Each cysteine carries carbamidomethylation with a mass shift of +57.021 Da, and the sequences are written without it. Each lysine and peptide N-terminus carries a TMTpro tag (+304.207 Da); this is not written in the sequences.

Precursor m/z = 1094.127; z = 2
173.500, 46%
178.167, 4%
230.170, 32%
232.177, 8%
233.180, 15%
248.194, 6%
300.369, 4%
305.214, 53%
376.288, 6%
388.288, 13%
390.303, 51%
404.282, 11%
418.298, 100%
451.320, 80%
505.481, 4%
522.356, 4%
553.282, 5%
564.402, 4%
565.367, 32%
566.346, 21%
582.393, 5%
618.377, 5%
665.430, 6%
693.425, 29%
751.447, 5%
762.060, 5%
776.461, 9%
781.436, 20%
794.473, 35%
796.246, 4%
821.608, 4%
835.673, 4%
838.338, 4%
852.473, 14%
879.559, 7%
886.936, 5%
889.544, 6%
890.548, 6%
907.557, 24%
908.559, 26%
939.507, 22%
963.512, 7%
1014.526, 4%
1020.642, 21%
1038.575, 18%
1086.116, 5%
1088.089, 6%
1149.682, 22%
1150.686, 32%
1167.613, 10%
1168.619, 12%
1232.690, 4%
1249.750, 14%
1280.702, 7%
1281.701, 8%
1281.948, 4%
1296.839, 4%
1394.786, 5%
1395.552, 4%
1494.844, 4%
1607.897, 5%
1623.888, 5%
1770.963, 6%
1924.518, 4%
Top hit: IFQTLLEVSASQDK, firm, 99%
Modified residues: only the fixed ones
Formula: C86[13C]14H165N19[15N]4O30
Theoretical neutral mass: 2186.2444 Da
Explained intensity: 67%
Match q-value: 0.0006
From protein: DENN domain-containing protein 11 (Dennd11, Q0PGW2)
Residues: 400-413
Order not shown by the fragments: S11-Q12
Peak labels: tag ion = 305.214, a1 = 390.303, b1 = 418.298, y1 = 451.320, b2 = 565.367, y2 = 566.346, a3 = 665.430, b3 = 693.425, b4-H2O = 776.461, y4 = 781.436, b4 = 794.473, y5 = 852.473, a5 = 879.559, b5-H2O = 889.544, b5-H2O+i = 890.548, b5 = 907.557, b5+i = 908.559, y6 = 939.507, b6 = 1020.642, y7 = 1038.575, b7 = 1149.682, y8 = 1167.613, y8+i = 1168.619, y9 = 1280.702, y9+i = 1281.701, y11 = 1494.844

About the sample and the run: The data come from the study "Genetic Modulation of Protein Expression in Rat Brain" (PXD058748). Biological source: Rattus norvegicus. Experimental condition: material: whole brain. Proteins were subjected to digestion with trypsin. The measurements used Orbitrap Fusion as the mass spectrometer and HCD for fragmentation.